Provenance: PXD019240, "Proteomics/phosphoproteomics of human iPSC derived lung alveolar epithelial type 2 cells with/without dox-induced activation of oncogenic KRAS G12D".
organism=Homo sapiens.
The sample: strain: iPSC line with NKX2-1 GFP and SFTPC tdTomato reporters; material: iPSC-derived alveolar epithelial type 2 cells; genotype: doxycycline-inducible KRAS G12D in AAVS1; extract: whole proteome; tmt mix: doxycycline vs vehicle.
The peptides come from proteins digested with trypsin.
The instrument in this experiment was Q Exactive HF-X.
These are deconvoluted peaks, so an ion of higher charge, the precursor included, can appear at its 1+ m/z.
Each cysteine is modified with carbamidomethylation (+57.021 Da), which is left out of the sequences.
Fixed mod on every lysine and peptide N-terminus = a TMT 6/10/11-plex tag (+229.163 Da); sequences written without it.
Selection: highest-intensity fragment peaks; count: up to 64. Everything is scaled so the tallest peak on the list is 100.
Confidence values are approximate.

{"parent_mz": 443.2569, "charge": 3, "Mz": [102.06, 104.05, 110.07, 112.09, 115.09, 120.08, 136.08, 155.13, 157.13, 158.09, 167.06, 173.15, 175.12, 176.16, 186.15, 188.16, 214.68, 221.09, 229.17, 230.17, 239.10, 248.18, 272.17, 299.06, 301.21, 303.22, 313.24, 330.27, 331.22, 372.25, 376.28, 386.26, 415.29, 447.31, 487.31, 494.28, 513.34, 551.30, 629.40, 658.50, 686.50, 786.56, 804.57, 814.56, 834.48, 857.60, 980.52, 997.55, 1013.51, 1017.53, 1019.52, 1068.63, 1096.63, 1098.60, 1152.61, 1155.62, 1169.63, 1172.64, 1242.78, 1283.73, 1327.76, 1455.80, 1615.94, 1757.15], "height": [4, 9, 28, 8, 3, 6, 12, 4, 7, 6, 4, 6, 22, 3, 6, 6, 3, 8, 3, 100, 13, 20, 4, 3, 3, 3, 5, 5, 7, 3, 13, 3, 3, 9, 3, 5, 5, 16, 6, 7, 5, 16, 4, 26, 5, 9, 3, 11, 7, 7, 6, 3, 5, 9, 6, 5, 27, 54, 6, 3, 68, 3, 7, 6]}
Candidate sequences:
1. TYGMGKGR (confident)
PTMs: only the fixed ones | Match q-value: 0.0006
Peak annotations:
175.12: y1
834.48: y6
997.55: y7
331.22: b1
494.28: b2
551.30: b3
1096.63: b6
158.09: y1-NH3
629.40: y4-NH3
980.52: y7-NH3
303.22: a1
1068.63: a6
1327.76: precursor
104.05: imm. M
112.09: imm. R-NH3
136.08: imm. Y
230.17: whole tag